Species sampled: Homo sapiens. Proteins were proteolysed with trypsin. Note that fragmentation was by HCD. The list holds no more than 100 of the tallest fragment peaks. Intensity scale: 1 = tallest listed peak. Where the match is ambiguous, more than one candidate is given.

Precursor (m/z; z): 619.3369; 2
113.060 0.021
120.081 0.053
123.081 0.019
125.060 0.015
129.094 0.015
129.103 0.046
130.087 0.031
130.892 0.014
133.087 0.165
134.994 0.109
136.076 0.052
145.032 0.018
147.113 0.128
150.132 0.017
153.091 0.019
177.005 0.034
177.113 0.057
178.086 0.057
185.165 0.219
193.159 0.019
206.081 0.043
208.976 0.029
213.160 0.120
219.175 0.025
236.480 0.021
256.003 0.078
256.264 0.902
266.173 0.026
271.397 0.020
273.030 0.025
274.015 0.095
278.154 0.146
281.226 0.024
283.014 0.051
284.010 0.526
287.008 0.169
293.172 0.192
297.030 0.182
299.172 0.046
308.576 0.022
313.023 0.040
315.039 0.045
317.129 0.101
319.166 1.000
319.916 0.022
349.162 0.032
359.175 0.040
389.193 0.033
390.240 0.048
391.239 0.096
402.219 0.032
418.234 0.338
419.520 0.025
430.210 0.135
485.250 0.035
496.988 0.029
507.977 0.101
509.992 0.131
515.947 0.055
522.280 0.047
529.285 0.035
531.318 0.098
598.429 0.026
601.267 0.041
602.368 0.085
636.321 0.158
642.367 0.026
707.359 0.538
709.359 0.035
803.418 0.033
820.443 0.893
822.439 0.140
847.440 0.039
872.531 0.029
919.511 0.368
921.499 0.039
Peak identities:
mz,ion
147.11,y1
278.15,y2
391.24,y3
522.28,y4
636.32,y5
707.36,y6
820.44,y7
919.51,y8
206.08,b1
319.17,b2
418.23,b3
531.32,b4
847.44,b7
129.10,y1-H2O
130.09,y1-NH3
803.42,y7-NH3
178.09,a1
390.24,a3
185.17,internal-LV-CO
213.16,internal-LV
299.17,internal-LAN
317.13,internal-ANM
359.18,internal-NML
430.21,internal-LANM
136.08,Imm-Y
Putative peptide: (ac)-YLVLANMLMK
Confidence in the match: 99%
PTMs: acetylation on the N-terminus | Mass error: -1.4 ppm | Intensity explained: 55% | Backbone bonds with an ion: 9 of 9 | Source protein: COP9 signalosome complex subunit 2 (COPS2, P61201) | Position in protein: 279-288 | Residues the ladder does not order: none